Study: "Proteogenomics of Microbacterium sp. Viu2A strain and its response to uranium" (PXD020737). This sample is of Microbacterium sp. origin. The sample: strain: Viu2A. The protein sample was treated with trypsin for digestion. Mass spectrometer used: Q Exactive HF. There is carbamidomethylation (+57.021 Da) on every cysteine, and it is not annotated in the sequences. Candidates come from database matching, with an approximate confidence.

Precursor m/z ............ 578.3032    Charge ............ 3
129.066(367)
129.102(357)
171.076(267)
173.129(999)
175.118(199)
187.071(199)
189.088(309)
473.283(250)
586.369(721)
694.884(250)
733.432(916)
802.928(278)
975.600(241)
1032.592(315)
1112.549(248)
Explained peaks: 175.118 [y1] | 473.283 [y4] | 586.369 [y5] | 733.432 [y6] | 1032.592 [y9] | 694.884 [y13++] | 802.928 [y15++] | 129.066 [b2] | 187.071 [EG internal]
Top hit: GASEGEGLGNKFLANIR
Certainty: good, 90%
Modified residues: none; Formula: C74H121N23O25; Theoretical neutral mass: 1731.8904 Da; Share of listed intensity explained: 59%; Source protein: Ribosome-binding ATPase YchF (ychF, A0AAD3X3V4); Observed mass: 1731.888 Da